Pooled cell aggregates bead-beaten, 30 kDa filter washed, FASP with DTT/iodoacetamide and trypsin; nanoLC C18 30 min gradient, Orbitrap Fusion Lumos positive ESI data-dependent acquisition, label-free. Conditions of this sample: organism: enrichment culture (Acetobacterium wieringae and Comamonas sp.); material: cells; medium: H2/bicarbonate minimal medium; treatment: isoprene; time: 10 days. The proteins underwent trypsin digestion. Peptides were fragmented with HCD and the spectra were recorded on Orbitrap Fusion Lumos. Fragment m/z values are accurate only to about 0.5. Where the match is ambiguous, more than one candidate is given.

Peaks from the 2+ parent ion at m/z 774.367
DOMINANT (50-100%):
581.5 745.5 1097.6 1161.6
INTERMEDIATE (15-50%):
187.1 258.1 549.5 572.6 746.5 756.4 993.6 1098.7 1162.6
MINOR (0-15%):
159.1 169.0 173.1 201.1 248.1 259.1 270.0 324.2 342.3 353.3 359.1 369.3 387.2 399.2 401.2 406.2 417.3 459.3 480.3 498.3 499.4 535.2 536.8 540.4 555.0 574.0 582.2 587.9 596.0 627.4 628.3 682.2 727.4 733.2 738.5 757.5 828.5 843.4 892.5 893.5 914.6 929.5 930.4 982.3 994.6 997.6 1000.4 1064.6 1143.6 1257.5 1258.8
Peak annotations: [(248.1, "y2"), (406.2, "y4"), (535.2, "y5"), (745.5, "y7"), (892.5, "y8"), (993.6, "y9"), (1064.6, "y10"), (1161.6, "y11"), (581.5, "y11^2"), (187.1, "b2"), (258.1, "b3"), (387.2, "b4"), (727.4, "y7-18"), (1143.6, "y11-18"), (572.6, "y11-18^2"), (169.0, "b2-18"), (369.3, "b4-18"), (159.1, "a2"), (359.1, "a4"), (746.5, "y7 iso1"), (893.5, "y8 iso1"), (994.6, "y9 iso1"), (1162.6, "y11 iso1")]
Proposed sequence: GEAEPATM[+15.9949]PIESATK (prob. 99%)
Monoisotopic mass: 1546.7185 Da
Intensity explained: 61%
Bond coverage: 10 of 14
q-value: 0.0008
Measured neutral mass: 1546.719 Da
Order not shown by the fragments: G1-E2, P9-I10, S12-A13, T14-K15